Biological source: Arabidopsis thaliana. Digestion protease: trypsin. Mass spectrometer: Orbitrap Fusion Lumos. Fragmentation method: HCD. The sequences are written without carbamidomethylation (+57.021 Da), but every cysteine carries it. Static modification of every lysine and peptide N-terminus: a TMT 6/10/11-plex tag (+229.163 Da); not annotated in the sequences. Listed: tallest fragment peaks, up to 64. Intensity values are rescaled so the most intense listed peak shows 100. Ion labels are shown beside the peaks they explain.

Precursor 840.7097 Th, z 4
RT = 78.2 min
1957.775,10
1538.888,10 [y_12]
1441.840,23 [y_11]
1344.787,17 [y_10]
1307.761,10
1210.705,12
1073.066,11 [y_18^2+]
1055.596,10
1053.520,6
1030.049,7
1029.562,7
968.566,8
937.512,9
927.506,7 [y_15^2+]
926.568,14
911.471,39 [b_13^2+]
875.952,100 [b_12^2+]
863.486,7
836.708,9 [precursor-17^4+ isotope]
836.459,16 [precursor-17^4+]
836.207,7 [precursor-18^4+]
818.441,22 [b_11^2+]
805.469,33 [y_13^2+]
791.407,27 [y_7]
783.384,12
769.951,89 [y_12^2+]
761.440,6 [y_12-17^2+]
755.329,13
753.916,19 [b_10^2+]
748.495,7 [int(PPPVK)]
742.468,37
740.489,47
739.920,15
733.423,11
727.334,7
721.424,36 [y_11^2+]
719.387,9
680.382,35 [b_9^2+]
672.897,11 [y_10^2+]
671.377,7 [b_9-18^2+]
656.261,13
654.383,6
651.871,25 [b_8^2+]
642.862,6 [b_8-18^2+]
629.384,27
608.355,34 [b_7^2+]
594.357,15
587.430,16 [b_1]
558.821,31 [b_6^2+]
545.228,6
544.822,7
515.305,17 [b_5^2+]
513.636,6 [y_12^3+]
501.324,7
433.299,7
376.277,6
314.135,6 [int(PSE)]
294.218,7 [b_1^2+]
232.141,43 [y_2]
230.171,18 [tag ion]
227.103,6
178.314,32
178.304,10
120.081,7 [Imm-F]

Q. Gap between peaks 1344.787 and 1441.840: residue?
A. Here the gap is 97.053, a match for proline (P) with its residue mass of 97.053.

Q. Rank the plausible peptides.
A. {"KPSEESVSGFEDAPPPVKPSFIDGR": "confident, 99%"}
Another precursor seems to contribute: SAIQLPESPAEDGNVGQM(ox)LYR, 3+, precursor 840.76. Ions: b_3 501.32, b_4 629.38, b_5 742.47, y_6 783.38, b_7 968.57, y_9 1053.52, b_8 1055.60